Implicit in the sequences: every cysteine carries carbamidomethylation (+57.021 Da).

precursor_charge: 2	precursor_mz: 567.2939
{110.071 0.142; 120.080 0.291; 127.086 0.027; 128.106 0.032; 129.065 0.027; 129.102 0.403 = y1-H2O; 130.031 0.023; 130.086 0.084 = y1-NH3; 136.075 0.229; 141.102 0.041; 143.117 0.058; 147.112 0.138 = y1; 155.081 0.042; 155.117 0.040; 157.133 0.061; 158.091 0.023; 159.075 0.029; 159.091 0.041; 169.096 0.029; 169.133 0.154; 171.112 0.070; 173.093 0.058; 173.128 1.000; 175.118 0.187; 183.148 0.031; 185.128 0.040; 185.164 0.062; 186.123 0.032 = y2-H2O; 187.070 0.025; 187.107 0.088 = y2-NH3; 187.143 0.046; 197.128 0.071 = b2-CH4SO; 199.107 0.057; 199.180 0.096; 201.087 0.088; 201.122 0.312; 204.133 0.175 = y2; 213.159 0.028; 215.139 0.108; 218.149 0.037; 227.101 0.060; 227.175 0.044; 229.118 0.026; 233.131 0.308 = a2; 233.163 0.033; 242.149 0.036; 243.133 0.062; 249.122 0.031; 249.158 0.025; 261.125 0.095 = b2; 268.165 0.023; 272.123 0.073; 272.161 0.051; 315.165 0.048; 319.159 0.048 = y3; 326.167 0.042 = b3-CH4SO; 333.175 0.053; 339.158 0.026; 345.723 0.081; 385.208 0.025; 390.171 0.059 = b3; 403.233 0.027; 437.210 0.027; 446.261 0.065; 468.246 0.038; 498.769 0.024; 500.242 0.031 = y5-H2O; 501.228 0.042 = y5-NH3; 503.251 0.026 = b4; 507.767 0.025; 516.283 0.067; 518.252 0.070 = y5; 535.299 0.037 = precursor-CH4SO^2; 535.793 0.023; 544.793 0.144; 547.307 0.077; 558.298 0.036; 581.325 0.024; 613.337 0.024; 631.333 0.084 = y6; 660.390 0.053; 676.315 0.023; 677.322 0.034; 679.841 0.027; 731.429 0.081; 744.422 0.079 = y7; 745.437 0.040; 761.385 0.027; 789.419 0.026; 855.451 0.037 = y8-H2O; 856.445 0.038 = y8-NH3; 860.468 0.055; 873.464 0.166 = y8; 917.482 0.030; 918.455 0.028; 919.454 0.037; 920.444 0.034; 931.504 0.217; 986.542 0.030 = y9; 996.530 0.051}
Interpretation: M[Oxidation]IELIQADGK 50%; alternatively M[Oxidation]IELLQADGK 50%
Precursor neutral mass: 1132.573 Da
Likely interfering peptide: TVAEALTLEGK [z=2] - b2 201.122, b3 272.161, y3 333.175, y4 446.261, y5 547.307, y6 660.390, y7 731.429, y8 860.468, y9 931.504

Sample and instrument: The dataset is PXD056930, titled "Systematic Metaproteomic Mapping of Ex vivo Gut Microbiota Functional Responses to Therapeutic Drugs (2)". Sample conditions: organism: human gut metagenome; material: feces (ex vivo cultured gut microbiota). The peptides come from proteins digested with trypsin. Which instrument and fragmentation? Orbitrap Exploris 480 and HCD.